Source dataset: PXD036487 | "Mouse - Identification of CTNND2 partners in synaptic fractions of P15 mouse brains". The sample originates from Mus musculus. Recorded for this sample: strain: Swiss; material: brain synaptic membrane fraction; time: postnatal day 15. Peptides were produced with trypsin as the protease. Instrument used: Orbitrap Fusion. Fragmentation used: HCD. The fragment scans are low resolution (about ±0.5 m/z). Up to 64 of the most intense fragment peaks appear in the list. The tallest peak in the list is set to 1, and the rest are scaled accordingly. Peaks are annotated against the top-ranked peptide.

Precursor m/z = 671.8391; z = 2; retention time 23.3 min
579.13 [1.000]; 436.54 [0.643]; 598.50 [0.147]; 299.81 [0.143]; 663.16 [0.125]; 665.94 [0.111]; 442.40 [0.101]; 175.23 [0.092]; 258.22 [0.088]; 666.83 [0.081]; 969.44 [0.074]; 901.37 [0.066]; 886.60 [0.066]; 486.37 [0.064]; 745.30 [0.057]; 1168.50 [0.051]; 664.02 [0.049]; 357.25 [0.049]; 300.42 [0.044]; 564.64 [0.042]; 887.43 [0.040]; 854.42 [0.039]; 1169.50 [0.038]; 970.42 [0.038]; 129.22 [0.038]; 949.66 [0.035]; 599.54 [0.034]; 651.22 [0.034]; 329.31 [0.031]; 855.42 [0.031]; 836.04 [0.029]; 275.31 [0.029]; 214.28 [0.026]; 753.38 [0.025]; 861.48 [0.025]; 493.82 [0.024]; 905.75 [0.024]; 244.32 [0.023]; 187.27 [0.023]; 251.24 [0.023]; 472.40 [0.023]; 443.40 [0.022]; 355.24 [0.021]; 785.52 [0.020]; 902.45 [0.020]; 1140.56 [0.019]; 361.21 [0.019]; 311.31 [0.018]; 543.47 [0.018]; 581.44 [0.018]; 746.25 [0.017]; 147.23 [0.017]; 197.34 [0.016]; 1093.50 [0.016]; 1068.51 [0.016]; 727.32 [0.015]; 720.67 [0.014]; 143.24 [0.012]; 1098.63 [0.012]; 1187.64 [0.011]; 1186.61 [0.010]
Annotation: 175.23 (y1); 187.27 (b2); 258.22 (b3); 329.31 (a4); 357.25 (b4); 436.54 (y8++); 442.40 (y4); 443.40 (y4 isotope); 472.40 (b5); 493.82 (y9++); 579.13 (y11++); 598.50 (y5); 599.54 (y5 isotope); 663.16 (prec-H2O++); 727.32 (b8-H2O); 745.30 (b8); 746.25 (b8 isotope); 753.38 (y7-NH3); 901.37 (b9); 902.45 (b9 isotope); 1168.50 (b12); 1169.50 (b12 isotope)
Best candidate: ADAVDTGDRPGLR, probability 0.99
Intensity explained: 66% | Bonds covered: 7 of 12 | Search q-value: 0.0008 | Protein: 3',5'-cyclic-AMP phosphodiesterase 4A (Pde4a, O89084) | Taxon: Mus musculus